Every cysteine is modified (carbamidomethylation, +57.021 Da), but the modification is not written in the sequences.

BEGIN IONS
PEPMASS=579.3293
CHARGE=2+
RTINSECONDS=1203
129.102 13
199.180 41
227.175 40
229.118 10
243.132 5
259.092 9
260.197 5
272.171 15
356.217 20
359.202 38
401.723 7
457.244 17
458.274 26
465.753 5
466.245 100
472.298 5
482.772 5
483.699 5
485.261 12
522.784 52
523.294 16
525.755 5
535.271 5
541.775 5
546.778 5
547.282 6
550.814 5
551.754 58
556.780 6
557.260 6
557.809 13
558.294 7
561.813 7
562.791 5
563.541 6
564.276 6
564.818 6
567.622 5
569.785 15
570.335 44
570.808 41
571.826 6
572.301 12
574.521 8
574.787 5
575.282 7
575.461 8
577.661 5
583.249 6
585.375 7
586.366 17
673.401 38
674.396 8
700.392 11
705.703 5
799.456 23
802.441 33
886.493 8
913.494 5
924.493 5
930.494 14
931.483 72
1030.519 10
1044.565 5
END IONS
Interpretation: LLEESKVSPR - near certain
PTMs: none | Molecular formula: C50H88N14O17 | Cleavages seen: 8 of 9 | Residues the ladder does not order: P9-R10
Assigned peaks: 466.25 y8^2+; 931.48 y8; 522.78 y9^2+; 570.81 parent-NH3^2+; 199.18 a2; 227.18 b2; 359.20 y3; 673.40 y6; 802.44 y7; 458.27 y4; 799.46 b7; 356.22 b3; 457.24 y8-H2O^2+; 586.37 y5; 272.17 y2; 572.30 b5; 485.26 b4; 700.39 b6; 259.09 int(EE); 886.49 b8; 401.72 y7^2+; 1044.57 y9; 243.13 int(LE)

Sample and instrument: The sample: run type: standard. Fragmentation by HCD. The peptides are synthetic standards.